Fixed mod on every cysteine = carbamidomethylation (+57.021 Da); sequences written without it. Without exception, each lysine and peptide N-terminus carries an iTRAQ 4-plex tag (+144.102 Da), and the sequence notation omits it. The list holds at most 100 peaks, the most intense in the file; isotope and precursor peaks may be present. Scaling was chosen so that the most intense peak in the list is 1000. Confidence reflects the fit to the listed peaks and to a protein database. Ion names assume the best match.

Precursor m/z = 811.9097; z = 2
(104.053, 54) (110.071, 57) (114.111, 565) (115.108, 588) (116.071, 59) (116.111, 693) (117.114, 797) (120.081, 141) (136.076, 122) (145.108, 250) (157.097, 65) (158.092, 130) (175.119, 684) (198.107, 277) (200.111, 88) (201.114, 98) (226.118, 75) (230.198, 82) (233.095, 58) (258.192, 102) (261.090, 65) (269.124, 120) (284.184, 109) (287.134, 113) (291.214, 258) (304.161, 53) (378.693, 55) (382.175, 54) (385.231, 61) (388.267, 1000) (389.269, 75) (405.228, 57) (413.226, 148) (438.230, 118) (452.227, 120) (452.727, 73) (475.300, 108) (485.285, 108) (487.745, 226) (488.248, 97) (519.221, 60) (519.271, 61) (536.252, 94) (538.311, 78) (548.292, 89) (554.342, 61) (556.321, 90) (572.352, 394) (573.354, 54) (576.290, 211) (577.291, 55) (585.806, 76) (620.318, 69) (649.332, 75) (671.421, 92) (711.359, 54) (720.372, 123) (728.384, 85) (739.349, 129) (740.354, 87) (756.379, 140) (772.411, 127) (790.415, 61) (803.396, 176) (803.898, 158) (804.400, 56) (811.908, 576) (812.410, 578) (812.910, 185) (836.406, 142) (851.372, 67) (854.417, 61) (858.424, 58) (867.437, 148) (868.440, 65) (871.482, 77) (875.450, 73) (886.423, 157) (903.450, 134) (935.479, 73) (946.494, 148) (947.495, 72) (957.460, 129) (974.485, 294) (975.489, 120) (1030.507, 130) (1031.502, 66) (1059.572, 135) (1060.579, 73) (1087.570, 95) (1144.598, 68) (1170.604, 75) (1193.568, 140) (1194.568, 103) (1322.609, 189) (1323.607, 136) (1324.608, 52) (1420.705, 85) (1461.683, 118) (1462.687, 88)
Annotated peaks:
y1: 175.119
y2: 304.161
y4: 536.252
y5: 649.332
y6: 720.372
y7: 867.437
y8: 1030.507
y9: 1193.568
y10: 1322.609
b4: 756.379
b5: 903.450
b5^2: 452.227
b6: 974.485
b6^2: 487.745
b7: 1087.570
y1-NH3: 158.092
y2-NH3: 287.134
y4-NH3: 519.221
b2-NH3: 413.226
b3-NH3: 576.290
b4-NH3: 739.349
b5-NH3: 886.423
b6-NH3: 957.460
b8-H2O: 1170.604
b8-H2O^2: 585.806
a4: 728.384
a5: 875.450
a6: 946.494
a7: 1059.572
precursor-NH3^2: 803.396
precursor^2: 811.908
internal TM: 233.095
internal ME: 261.090
internal YFA: 382.175
immonium M: 104.053
immonium F: 120.081
immonium Y: 136.076
tag ion: 145.108
tag reporter: 114.111
tag reporter: 115.108
tag reporter: 116.111
tag reporter: 117.114
b5^2 M+1: 452.727
b6^2 M+1: 488.248
b3-NH3 M+1: 577.291
b4-NH3 M+1: 740.354
precursor-NH3^2 M+1: 803.898
precursor-NH3^2 M+2: 804.400
precursor^2 M+1: 812.410
precursor^2 M+2: 812.910
y7 M+1: 868.440
a6 M+1: 947.495
b6 M+1: 975.489
y8 M+1: 1031.502
a7 M+1: 1060.579
y9 M+1: 1194.568
y10 M+1: 1323.607
y10 M+2: 1324.608
Leading candidate: REYYFAITMER
ID confidence: secure, 99%
Alternative assignments: -
Formula: C71[13C]3H111N18[15N]O20S; Theoretical neutral mass: 1621.8044 Da; Bond coverage: 9 of 10; Organism: Mus musculus; Observed mass: 1621.805 Da; Stretches of unproven order: T8-M9

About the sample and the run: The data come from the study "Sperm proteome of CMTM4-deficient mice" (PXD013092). Sample organism: Mus musculus. The sample: material: sperm; itraq mix: Cmtm4 knockout and wild type. Protein digestion was performed with trypsin. The measurements were made on Q Exactive.